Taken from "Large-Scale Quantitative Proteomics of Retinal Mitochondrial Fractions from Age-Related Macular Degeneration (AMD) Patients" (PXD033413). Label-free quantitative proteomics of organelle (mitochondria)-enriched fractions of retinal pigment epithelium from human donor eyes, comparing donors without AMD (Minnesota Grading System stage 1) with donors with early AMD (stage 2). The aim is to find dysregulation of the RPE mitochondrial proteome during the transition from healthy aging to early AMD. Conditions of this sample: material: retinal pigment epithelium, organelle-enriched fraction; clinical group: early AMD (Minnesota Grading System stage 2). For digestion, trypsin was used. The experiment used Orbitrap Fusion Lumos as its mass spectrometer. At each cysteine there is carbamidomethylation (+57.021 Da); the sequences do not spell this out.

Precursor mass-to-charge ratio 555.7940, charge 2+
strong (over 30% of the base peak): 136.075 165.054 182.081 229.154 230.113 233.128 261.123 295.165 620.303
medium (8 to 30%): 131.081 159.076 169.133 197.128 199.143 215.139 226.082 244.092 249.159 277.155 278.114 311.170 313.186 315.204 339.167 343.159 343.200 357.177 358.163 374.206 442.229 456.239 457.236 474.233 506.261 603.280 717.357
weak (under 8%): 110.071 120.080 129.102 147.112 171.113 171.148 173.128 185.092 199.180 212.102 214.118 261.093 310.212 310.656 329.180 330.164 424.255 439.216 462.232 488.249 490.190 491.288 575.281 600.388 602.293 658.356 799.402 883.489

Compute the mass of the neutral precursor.
Applying (m/z − 1.00728) × 2 yields 1109.573 Da.

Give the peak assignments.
{"182.081": "y1", "295.165": "y2", "491.288": "y4", "159.076": "b2", "230.113": "b3", "343.200": "b4", "506.261": "b5", "620.303": "b6", "717.357": "b7", "277.155": "y2-H2O", "212.102": "b3-H2O", "488.249": "b5-H2O", "602.293": "b6-H2O", "603.280": "b6-NH3", "799.402": "b8-NH3", "131.081": "a2", "315.204": "a4", "310.212": "int PVI", "311.170": "int NPV", "424.255": "int NPVI", "462.232": "int AIYN", "474.233": "int YNPV", "136.075": "imm Y"}

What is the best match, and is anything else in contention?
SAAIYNPVIY
Match probability: 99%
Alternative assignments: n/a

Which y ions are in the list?
y1, y2 and y4.